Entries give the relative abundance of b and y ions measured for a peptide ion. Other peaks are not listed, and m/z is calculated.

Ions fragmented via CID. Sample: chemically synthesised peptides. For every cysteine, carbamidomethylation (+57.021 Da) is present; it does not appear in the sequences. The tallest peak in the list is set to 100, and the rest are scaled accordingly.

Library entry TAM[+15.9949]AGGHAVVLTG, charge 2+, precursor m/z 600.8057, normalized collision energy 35
177.087	6	y2
290.171	12	y3
389.239	11	y4
406.690	2	b9++
441.246	2	y10++
456.224	9	b10++
488.308	2	y5
512.766	43	b11++
514.763	5	y11++
550.282	2	y12++
559.345	2	y6
563.290	100	b12++
713.304	2	b8
810.447	3	y9
812.372	42	b9
881.484	3	y10
911.440	52	b10
1024.524	45	b11
1028.519	1	y11

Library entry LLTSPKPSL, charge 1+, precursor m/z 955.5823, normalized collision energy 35
316.187	28	y3
328.223	1	b3
415.255	3	b4
444.282	14	y4
512.308	6	b5
541.334	100	y5
628.366	23	y6
640.403	49	b6
729.414	40	y7
737.456	9	b7
824.488	39	b8
842.498	40	y8

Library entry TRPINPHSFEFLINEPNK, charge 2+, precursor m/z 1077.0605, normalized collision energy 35
358.208	16	y3
468.293	3	b4
487.251	5	y4
582.336	19	b5
590.299	21	b10++
601.294	16	y5
625.824	3	y10++
663.833	11	b11++
669.340	4	y11++
679.389	2	b6
714.378	14	y6
720.375	13	b12++
737.870	28	y12++
776.917	5	b13++
816.448	49	b7
827.462	10	y7
833.939	8	b14++
898.460	20	b15++
903.480	9	b8
946.986	6	b16++
948.486	13	y16++
974.531	19	y8
1004.008	15	b17++
1026.537	1	y17++
1050.548	12	b9
1103.573	6	y9
1179.591	29	b10
1250.642	9	y10
1326.659	18	b11
1337.674	15	y11
1439.743	36	b12
1474.733	4	y12
1552.827	64	b13
1571.785	22	y13
1666.870	29	b14
1685.828	4	y14
1795.913	100	b15
1895.965	18	y16

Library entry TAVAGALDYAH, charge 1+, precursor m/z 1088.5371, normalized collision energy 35
343.198	2	b4
390.177	21	y3
400.219	2	b5
471.256	12	b6
505.204	36	y4
584.340	10	b7
618.288	30	y5
689.325	16	y6
699.367	43	b8
746.347	71	y7
817.384	95	y8
862.430	62	b9
916.452	51	y9
933.468	100	b10
987.489	6	y10

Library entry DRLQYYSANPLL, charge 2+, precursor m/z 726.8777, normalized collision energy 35
245.186	3	y2
272.135	7	b2
342.239	28	y3
385.219	2	b3
456.282	17	y4
499.241	27	b8++
513.278	10	b4
527.319	9	y5
556.262	17	b9++
604.788	26	b10++
614.351	35	y6
661.330	100	b11++
669.364	20	y11++
676.341	34	b5
777.414	17	y7
839.405	29	b6
926.437	12	b7
940.477	27	y8
997.474	25	b8
1068.536	9	y9
1111.517	82	b9
1181.620	3	y10
1208.569	4	b10
1321.654	6	b11